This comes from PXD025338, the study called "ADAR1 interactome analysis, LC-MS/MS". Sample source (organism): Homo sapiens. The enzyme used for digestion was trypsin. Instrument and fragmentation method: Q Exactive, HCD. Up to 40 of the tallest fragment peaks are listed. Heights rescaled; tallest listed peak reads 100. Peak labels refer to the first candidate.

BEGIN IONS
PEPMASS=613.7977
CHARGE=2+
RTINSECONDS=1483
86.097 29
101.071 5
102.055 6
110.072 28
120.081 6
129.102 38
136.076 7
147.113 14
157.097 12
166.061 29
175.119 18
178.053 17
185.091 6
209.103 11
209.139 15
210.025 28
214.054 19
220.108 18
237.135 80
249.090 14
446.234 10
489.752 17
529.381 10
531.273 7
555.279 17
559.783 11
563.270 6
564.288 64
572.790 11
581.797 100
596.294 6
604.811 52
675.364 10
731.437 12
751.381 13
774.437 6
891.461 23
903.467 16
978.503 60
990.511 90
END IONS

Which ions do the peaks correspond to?
175.12 = y1 | 529.38 = y4 | 731.44 = y6 | 891.46 = y7 | 446.23 = y7++ | 978.50 = y8 | 489.75 = y8++ | 563.27 = y9++ | 249.09 = b2 | 531.27 = y9-CH4SO++ | 185.09 = b2-CH4SO | 581.80 = parent-CH4SO++ | 86.10 = immonium L/I

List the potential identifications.
TM(+15.99)SC(+57.02)SDKILR
Match confidence: almost certain

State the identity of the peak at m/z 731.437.
m/z 731.437 is labelled y6, which refers to the last 6 residues (SDKILR), charge 1+.

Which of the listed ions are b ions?
b2.

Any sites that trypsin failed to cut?
After K7; 1 in total.